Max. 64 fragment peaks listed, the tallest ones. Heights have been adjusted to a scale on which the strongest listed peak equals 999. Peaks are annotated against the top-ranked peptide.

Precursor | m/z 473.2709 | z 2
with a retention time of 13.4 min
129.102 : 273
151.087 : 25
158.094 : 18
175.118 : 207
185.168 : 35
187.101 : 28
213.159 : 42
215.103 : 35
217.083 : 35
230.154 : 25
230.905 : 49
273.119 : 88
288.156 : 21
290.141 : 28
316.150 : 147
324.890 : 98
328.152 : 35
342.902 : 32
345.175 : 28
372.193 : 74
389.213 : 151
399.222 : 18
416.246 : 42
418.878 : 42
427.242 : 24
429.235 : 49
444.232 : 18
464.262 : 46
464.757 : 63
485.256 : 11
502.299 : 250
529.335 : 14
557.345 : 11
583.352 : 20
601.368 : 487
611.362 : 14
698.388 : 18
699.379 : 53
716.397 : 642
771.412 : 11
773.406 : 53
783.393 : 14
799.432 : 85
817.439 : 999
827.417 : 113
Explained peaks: 175.118: y1 | 290.141: y2 | 389.213: y3 | 502.299: y4 | 601.368: y5 | 716.397: y6 | 817.439: y7 | 230.154: b2 | 345.175: b3 | 771.412: b7 | 158.094: y1-NH3 | 273.119: y2-NH3 | 372.193: y3-NH3 | 583.352: y5-H2O | 698.388: y6-H2O | 699.379: y6-NH3 | 799.432: y7-H2O | 328.152: b3-NH3 | 464.262: precursor-H2O++ | 464.757: precursor-NH3++ | 213.159: internal-VI | 215.103: internal-DV | 217.083: internal-TD | 316.150: internal-TDV | 429.235: internal-TDVI
Proposed peptides:
#1 KTDVIVDR	0.99
Modified residues: none
Elemental formula: C40H72N12O14
Theoretical neutral mass: 944.5291 Da
Precursor mass error: -2.0 ppm
Explained intensity: 80%
Backbone bonds with an ion: 7 of 7
Order not fixed by the main ion series: none

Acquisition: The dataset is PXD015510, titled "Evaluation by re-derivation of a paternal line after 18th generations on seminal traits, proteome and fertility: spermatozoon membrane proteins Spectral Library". Source species: Oryctolagus cuniculus cuniculus. The sample: strain: paternal line R; material: spermatozoa. The proteins were cleaved with trypsin. Tandem mass spectra were obtained on TripleTOF 5600.